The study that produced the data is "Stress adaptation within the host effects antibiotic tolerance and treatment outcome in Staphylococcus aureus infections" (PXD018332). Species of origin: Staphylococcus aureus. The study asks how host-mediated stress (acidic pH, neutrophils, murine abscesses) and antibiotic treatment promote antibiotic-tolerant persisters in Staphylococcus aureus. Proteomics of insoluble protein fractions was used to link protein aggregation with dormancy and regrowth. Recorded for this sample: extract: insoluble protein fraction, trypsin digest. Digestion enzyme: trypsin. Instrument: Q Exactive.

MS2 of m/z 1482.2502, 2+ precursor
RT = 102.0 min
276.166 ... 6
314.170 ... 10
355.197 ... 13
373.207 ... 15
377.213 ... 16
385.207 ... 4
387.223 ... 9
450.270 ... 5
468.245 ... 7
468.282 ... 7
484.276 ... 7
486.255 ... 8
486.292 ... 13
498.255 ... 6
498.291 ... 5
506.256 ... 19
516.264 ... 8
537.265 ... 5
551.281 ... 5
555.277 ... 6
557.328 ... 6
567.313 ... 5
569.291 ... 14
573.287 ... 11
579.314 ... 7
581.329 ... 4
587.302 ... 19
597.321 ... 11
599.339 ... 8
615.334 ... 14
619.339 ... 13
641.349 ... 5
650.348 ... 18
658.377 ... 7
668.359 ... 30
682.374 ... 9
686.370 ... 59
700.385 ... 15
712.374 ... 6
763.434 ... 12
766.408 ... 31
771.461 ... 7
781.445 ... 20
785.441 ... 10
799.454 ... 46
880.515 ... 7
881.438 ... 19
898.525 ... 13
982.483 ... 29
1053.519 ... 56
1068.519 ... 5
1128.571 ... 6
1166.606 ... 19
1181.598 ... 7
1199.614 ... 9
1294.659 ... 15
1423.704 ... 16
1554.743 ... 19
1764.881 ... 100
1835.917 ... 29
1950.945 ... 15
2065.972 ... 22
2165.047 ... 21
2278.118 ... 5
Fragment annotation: 276.166 is y2 +TR | 377.213 is y3 +T | 506.256 is y4 +E | 619.339 is y5 +L | 766.408 is y6 +F | 881.438 is y7 +D | 982.483 is y8 +T | 1053.519 is y9 +A | 1166.606 is y10 +I | 1294.659 is y11 +Q | 1423.704 is y12 +E | 1554.743 is y13 +M | 1764.881 is y15 +PI | 1835.917 is y16 +A | 1950.945 is y17 +D | 2065.972 is y18 +D | 2165.047 is y19 +V | 2278.118 is y20 +I | 373.207 is b4 | 486.292 is b5 +I | 615.334 is b6 +E | 686.370 is b7 +A | 799.454 is b8 +I | 898.525 is b9 +V | 1128.571 is b11 +DD | 1199.614 is b12 +A | 355.197 is b4-H2O | 468.282 is b5-H2O | 597.321 is b6-H2O | 668.359 is b7-H2O | 781.445 is b8-H2O | 880.515 is b9-H2O | 1181.598 is b12-H2O | 658.377 is a7 | 771.461 is a8 | 314.170 is internal AIE | 385.207 is internal AIEA | 387.223 is internal TTAI
Candidates, best first:
1. VTTAIEAIVDDAPIMEQIATDFLETTR: secure, 99%
Mods: none
Molecular formula: C129H211N31O46S
Theoretical neutral mass: 2962.4845 Da
Matched intensity: 78%
Protein: Glutamine--fructose-6-phosphate aminotransferase [isomerizing] (glmS, P64227)
Measured neutral mass: 2962.486 Da
Residues whose order the peaks leave open: V1-A4, P13-I14, T26-R27